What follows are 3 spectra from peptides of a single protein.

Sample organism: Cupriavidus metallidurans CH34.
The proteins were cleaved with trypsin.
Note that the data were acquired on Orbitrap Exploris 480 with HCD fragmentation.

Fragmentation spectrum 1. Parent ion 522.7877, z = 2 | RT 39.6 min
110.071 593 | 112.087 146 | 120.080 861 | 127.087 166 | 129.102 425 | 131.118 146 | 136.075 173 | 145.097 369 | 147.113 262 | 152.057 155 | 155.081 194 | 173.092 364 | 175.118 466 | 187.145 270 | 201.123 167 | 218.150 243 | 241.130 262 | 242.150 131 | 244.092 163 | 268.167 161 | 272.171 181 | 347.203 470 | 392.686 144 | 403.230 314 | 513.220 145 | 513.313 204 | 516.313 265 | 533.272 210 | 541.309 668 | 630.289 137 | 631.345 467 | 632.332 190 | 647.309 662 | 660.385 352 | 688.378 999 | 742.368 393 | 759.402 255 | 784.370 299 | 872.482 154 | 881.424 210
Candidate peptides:
#1 ATLQDLGQAK [99%]
Matched peaks:
m/z 129.10: y(1)-H2O
m/z 145.10: a(2)
m/z 147.11: y(1)
m/z 155.08: b(2)-H2O
m/z 173.09: b(2)
m/z 201.12: y(2)-NH3
m/z 218.15: y(2)
m/z 268.17: b(3)-H2O
m/z 403.23: y(4)
m/z 516.31: y(5)
m/z 631.35: y(6)
m/z 742.37: y(7)-NH3
m/z 759.40: y(7)
m/z 872.48: y(8)

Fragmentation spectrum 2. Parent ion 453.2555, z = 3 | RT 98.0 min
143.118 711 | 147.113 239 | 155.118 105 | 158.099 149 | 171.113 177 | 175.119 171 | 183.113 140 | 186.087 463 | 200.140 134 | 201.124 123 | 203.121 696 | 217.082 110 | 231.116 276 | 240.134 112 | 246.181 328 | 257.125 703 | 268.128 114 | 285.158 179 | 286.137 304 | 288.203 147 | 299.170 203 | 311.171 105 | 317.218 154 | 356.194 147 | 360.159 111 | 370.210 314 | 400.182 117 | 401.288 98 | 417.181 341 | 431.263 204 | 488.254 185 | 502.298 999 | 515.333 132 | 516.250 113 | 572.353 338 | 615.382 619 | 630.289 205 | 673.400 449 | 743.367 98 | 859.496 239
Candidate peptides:
#1 MVEGVNILANAVK [99%]
Matched peaks:
m/z 143.12: int. AV-CO
m/z 147.11: y(1)
m/z 171.11: int. AV
m/z 186.09: int. AN
m/z 203.12: a(2)
m/z 231.12: b(2)
m/z 246.18: y(2)
m/z 257.13: int. ANA
m/z 285.16: int. NAV
m/z 299.17: int. LAN
m/z 317.22: y(3)
m/z 356.19: int. ANAV
m/z 360.16: b(3)
m/z 370.21: int. LANA
m/z 400.18: int. EGVN
m/z 417.18: b(4)
m/z 431.26: y(4)
m/z 488.25: a(5)
m/z 502.30: y(5)
m/z 516.25: b(5)
m/z 615.38: y(6)
m/z 630.29: b(6)
m/z 743.37: b(7)

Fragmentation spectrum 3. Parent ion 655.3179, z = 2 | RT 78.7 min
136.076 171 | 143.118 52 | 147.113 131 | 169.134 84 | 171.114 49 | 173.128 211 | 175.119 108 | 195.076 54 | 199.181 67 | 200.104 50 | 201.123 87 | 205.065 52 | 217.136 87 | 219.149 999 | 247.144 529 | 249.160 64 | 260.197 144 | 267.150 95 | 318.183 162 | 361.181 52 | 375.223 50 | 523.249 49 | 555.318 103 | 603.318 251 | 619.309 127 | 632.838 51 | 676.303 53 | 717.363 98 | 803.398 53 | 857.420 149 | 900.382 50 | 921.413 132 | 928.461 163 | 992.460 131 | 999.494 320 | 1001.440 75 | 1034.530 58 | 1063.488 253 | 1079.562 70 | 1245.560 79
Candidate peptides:
#1 FVAAGM[Oxidation]NPMDLK [95%]
Matched peaks:
m/z 143.12: int. VA-CO
m/z 147.11: y(1)
m/z 171.11: int. VA
m/z 200.10: int. AAG
m/z 205.07: int. GM[Oxidation]
m/z 219.15: a(2)
m/z 247.14: b(2)
m/z 260.20: y(2)
m/z 318.18: b(3)
m/z 375.22: y(3)
m/z 523.25: y(10)-H2O^2
m/z 603.32: y(5)
m/z 717.36: y(6)
m/z 857.42: y(8)-CH4SO
m/z 921.41: y(8)
m/z 928.46: y(9)-CH4SO
m/z 992.46: y(9)
m/z 999.49: y(10)-CH4SO
m/z 1063.49: y(10)

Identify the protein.
Chaperonin GroEL (groEL, Q1LQS4).

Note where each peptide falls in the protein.
MVEGVNILANAVK (16-28), FVAAGMNPMDLK (106-117), ATLQDLGQAK (312-321).

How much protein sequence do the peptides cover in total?
Coverage = 35/547 residues = 6%.